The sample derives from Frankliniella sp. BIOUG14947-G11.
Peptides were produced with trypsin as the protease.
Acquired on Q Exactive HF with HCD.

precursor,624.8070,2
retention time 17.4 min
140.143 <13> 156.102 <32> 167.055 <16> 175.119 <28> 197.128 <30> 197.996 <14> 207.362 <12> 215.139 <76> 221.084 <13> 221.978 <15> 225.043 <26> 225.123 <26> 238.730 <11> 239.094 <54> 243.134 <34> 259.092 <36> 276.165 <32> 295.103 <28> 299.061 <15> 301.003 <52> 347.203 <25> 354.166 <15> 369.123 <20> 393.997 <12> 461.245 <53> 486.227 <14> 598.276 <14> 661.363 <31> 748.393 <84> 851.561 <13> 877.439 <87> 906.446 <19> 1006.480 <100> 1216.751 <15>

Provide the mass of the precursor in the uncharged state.
The value is 1247.599 Da, the product of (m/z − 1.00728) and 2.

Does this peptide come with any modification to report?
Yes. To report: lactylation on K6.

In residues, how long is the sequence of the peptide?
Residue count: 10.

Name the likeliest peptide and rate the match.
ELEESK[Lactyl]NATR
Assignment confidence: 90%

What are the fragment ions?
175.119 = y1 | 215.139 = a2 | 225.123 = b2-H2O | 243.134 = b2 | 259.092 = EE internal | 276.165 = y2 | 347.203 = y3 | 354.166 = b3-H2O | 461.245 = y4 | 661.363 = y5 | 748.393 = y6 | 877.439 = y7 | 1006.480 = y8

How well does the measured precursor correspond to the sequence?
The deviation from the calculated m/z of 624.8070 is +0.1 ppm.

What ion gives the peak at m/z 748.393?
m/z: 748.393 | Ion: y6 | Description: the last 6 residues (SKNATR), charge 1+

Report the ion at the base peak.
Peak m/z 1006.480 -> y8: the last 8 residues (EESKNATR), charge 1+.

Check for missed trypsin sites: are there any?
No site was missed.